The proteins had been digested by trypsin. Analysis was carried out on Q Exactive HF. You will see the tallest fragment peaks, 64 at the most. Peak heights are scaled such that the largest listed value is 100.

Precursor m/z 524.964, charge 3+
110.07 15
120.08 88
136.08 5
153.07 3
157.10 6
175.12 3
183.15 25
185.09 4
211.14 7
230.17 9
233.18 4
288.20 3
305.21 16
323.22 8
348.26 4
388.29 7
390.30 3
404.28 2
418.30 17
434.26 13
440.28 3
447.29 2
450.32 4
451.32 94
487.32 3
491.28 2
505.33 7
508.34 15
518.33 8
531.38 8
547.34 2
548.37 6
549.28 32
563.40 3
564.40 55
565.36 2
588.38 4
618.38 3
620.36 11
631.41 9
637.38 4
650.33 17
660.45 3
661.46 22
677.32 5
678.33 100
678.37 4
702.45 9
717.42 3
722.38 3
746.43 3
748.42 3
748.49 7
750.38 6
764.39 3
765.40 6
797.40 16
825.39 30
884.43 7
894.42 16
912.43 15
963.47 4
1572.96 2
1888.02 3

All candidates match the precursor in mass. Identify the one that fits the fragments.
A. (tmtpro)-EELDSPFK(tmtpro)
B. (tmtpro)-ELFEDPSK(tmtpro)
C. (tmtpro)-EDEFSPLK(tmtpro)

(tmtpro)-EDEFSPLK(tmtpro), labeled C. Matched b and y ions stand at 2 for A, 3 for B and 9 for C.

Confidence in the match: 0.99
Explained peaks: y1 +K(tmtpro) (451.32); y2 +L (564.40); y3 +P (661.46); y4 +S (748.49); b1 +(tmtpro)-E (434.26); b2 +D (549.28); b3 +E (678.33); b4 +F (825.39); b5 +S (912.43); b5-H2O (894.42); a3 (650.33); a4 (797.40); a5 (884.43); int(SP-CO) (157.10); int(PL-CO) (183.15); int(SP) (185.09); int(PL) (211.14); imm F (120.08); cleaved tag (305.21)